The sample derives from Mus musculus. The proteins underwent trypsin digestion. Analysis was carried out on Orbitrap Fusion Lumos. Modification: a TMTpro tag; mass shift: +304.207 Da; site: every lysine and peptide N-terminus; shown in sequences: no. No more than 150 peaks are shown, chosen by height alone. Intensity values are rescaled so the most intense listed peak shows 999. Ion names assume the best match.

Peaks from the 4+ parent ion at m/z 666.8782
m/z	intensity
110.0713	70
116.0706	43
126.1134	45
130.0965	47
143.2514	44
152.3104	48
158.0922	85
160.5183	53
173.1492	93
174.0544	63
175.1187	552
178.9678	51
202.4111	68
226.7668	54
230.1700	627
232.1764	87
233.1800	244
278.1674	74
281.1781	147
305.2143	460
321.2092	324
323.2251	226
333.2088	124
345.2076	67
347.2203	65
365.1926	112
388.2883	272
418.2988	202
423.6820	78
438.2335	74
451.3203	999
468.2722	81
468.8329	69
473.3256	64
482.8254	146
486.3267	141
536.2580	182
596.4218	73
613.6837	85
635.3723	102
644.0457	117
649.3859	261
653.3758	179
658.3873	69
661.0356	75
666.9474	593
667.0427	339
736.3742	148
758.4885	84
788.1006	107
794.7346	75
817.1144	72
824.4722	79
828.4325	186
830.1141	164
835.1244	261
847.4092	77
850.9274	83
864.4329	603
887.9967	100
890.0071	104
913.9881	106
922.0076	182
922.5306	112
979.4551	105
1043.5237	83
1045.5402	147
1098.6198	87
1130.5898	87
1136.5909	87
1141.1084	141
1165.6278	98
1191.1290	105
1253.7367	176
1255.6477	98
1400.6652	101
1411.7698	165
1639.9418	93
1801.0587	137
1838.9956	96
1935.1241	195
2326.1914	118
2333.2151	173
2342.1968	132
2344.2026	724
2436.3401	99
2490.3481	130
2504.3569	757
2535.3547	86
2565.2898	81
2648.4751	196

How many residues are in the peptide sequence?
It contains 15 residues.

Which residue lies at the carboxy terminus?
Arginine [R].

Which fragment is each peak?
175.12 y1 +R; 365.19 y2 +W(+3.99); 536.26 y4 +GN; 736.37 y6 +SL; 864.43 y7 +Q; 979.46 y8 +D; 1411.77 y9 +K; 850.93 y12++ +SSD; 418.30 b1 +L; 482.83 b3++ +KN; 1253.74 b6 +SSD; 1801.06 b8 +KD; 158.09 y1-NH3; 847.41 y7-NH3; 635.37 int. SDK; 305.21 tag ion

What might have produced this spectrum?
- LKNSSDKDQSLGNW(+3.99)R (very likely, 90%)

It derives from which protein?
Lamin-B2 (Lmnb2, P21619), residues 464 to 478.

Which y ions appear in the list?
y1, y2, y4, y6, y7, y8, y9 and y12.

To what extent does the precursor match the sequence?
Error +0.9 ppm vs. calculated m/z 666.8776.